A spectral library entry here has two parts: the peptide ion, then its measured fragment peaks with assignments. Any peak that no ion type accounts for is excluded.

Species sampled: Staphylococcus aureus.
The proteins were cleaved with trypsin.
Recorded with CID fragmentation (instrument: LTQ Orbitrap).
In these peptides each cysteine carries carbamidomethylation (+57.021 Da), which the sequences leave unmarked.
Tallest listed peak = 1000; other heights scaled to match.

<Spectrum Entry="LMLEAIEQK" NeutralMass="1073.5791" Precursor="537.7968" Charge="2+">
<mzs>217.137 245.132 257.161 258.145 275.172 358.217 374.175 386.204 404.215 415.735 469.248 487.260 517.299 558.297 588.336 671.380 717.379 800.424 830.463</mzs>
<intensities>273 395 23 35 62 110 27 112 236 83 29 138 173 95 259 136 307 39 1000</intensities>
<ion>"a2" "b2" "y2-H2O" "y2-NH3" "y2" "b3" "internal-MLE" "y3-H2O" "y3" "y7(2+)" "b4-H2O" "b4" "y4" "b5" "y5" "b6" "y6" "b7" "y7"</ion>
</Spectrum>
How sure: 99%